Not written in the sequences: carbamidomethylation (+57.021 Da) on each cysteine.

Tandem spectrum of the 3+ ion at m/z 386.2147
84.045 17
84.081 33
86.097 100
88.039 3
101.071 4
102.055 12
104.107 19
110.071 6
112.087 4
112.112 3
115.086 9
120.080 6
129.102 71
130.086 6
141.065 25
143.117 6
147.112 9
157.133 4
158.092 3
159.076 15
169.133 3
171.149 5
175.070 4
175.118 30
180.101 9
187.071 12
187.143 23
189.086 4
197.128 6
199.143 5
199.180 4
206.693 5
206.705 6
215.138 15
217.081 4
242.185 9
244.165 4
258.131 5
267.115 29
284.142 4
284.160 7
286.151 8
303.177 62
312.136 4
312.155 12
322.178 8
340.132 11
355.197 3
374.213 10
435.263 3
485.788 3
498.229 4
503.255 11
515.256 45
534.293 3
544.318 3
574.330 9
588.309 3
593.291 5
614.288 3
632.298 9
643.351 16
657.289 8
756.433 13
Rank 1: ADTLLKPDQR
Confidence: 99%
Other contenders: none
PTMs: none
Elemental formula: C49H85N15O17
Theoretical neutral mass: 1155.6248 Da
Error: -2.2 ppm
Matched intensity: 56%
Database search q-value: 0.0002
Taxon: Mus musculus
Observed mass: 1155.622 Da
Order not fixed by the main ion series: A1-D2, P7-D8
Ion assignments: 175.118 is y1; 303.177 is y2; 515.256 is y4; 258.131 is y4++; 643.351 is y5; 322.178 is y5++; 756.433 is y6; 435.263 is y7++; 485.788 is y8++; 187.071 is b2; 158.092 is y1-NH3; 286.151 is y2-NH3; 498.229 is y4-NH3; 534.293 is y9-H2O++; 159.076 is a2; 187.143 is TL-CO internal; 189.086 is DT-CO internal; 197.128 is TL-H2O internal; 215.138 is TL internal; 217.081 is DT internal; 242.185 is LK internal; 84.045 is immonium Q-NH3; 84.081 is immonium K-NH3; 86.097 is immonium L/I; 88.039 is immonium D; 101.071 is immonium Q; 112.087 is immonium R-NH3

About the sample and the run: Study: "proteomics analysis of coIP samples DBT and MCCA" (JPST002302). The analysed material came from Mus musculus. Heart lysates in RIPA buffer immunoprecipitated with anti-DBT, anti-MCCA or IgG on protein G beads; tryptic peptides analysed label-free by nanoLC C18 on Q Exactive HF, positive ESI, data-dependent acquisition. Sample details: genotype: wild type; treatment: anti-MCCA antibody pull-down. Protein digestion was performed with trypsin. Method used for fragmentation: HCD.